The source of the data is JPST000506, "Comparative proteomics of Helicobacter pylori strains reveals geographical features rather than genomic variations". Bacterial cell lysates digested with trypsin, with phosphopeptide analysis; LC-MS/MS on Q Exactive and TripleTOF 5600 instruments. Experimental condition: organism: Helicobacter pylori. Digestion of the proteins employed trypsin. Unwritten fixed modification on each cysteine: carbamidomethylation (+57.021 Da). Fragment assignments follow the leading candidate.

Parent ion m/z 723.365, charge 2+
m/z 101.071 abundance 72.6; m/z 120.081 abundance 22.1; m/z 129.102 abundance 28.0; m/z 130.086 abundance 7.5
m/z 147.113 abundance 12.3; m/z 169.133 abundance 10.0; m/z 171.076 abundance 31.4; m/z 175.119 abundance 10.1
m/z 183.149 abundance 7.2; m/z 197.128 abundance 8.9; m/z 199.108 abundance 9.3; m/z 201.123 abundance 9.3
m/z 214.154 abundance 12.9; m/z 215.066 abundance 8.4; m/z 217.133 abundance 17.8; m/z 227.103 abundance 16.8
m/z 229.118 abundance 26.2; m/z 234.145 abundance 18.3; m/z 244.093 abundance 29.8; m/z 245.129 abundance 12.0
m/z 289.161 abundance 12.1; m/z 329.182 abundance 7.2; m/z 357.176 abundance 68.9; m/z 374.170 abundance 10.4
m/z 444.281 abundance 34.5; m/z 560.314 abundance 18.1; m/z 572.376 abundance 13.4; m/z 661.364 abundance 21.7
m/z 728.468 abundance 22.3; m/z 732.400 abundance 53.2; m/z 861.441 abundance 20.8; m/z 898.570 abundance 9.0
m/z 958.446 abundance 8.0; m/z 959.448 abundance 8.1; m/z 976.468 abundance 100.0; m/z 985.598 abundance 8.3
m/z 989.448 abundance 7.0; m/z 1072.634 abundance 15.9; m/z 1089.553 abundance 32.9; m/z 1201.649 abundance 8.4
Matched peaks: immonium Q at 101.071 | y1 at 175.119 | a2 at 201.123 | b2 at 229.118 | internal DQ at 244.093 | y2 at 289.161 | a3 at 329.182 | b3 at 357.176 | y5 at 560.314 | y6 at 661.364 | y7 at 732.400 | y8 at 861.441 | y9-17 at 959.448 | y9 at 976.468 | y10 at 1089.553
Call: IDQLDEATSAINR - 99%
Molecular formula: C59H100N18O24
Backbone bonds with an ion: 9 of 12
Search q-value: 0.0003
Protein: CagA (cagA, Q7X4I6)
Species: Helicobacter pylori
Residues the ladder does not order: I1-D2, S9-I11